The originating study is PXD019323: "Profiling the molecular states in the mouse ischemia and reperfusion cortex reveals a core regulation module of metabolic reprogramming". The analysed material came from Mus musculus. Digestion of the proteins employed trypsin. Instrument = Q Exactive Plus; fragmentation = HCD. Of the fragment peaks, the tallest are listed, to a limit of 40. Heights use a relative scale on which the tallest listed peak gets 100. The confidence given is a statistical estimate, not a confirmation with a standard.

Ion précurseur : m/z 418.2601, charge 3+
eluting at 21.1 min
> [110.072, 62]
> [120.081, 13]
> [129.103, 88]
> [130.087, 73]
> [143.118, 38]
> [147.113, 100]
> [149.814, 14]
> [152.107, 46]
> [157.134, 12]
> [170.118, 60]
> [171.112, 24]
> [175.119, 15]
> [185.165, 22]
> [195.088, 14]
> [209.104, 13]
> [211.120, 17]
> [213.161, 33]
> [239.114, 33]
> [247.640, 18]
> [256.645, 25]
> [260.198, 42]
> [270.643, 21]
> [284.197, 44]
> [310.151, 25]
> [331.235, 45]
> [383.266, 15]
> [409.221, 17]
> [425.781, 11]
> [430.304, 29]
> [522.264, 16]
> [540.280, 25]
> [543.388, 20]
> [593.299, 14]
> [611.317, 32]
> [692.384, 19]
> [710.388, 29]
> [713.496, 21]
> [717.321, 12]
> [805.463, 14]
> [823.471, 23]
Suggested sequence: SK[+86.0368]THAVLVALK
Match probability: 85%
Other contenders: something else (prob. 15%)
Chemical formula: C57H101N15O16
Precursor mass error: +2.7 ppm
Matched intensity: 78%
Bonds covered: 8 of 10
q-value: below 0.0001
Source protein: Proteasome subunit alpha type-1 (Psma1, Q9R1P4)
Species: Mus musculus
Observed mass: 1251.758 Da
Residues whose order the peaks leave open: S1-T3
Fragment matches: 110.072 is imm(H), 129.103 is y1-H2O, 130.087 is y1-NH3, 143.118 is internal AV-CO, 147.113 is y1, 171.112 is internal AV, 185.165 is internal VL-CO, 209.104 is internal HA, 211.120 is internal TH-CO, 213.161 is internal VL, 239.114 is internal TH, 260.198 is y2, 270.643 is b4++, 284.197 is internal AVL, 310.151 is internal THA, 331.235 is y3, 383.266 is internal AVLV, 409.221 is internal THAV, 425.781 is y8++, 430.304 is y4, 522.264 is b4-H2O, 540.280 is b4, 543.388 is y5, 611.317 is b5, 710.388 is b6, 713.496 is y7, 805.463 is b7-H2O, 823.471 is b7